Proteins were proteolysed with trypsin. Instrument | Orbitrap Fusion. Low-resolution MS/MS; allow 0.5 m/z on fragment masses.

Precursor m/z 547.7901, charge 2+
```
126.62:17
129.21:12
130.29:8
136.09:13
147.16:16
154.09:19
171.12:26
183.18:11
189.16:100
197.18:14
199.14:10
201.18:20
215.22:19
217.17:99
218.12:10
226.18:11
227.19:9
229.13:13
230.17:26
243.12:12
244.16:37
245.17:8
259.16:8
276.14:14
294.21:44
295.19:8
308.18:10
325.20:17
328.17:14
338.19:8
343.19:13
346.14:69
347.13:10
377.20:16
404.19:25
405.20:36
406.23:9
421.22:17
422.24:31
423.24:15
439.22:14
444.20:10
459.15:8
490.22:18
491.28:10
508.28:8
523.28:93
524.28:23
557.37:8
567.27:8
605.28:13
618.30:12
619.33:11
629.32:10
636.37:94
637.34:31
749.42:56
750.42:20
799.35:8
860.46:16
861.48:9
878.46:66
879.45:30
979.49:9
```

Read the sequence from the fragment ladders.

At charge 2+, a precursor m/z of 547.7901 gives a neutral mass of 1093.566 Da.

y ions read from the C-terminal end; the starting point is water plus a proton (19.018):
y1 147.16: +128.14 = K/Q
y2 294.21: +147.05 = F
y3 422.24: +128.03 = K/Q
y4 523.28: +101.04 = T
y5 636.37: +113.09 = L/I
y6 749.42: +113.05 = L/I
y7 878.46: +129.04 = E
From the last y ion to the whole peptide (MH+): 216.11 = a gap that may be D + T, or E + S (this step gives no order)

b series, N-terminal residue first, counted from a proton (1.007):
b2 217.17: +216.16 = a gap that may be D + T, or E + S (this step gives no order)
b3 346.14: +128.97 = E
b4 459.15: +113.01 = L/I

These singly charged ions give only part of the sequence: [216.16]ELLT(K/Q)F(K/Q). Each L may be isoleucine.

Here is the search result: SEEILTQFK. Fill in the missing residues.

- SE: calculated 216.075, observed 216.16
Total: 1093.566 Da calculated, 1093.566 Da from the precursor.

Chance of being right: 0.99
Fragment ions:
147.16	y1
189.16	a2
199.14	b2-H2O
217.17	b2
276.14	y2-H2O
294.21	y2
328.17	b3-H2O
346.14	b3
404.19	y3-H2O
405.20	y3-NH3
406.23	y3-NH3 isotope
422.24	y3
459.15	b4
523.28	y4
524.28	y4 isotope
636.37	y5
637.34	y5 isotope
749.42	y6
750.42	y6 isotope
860.46	y7-H2O
878.46	y7
879.45	y7 isotope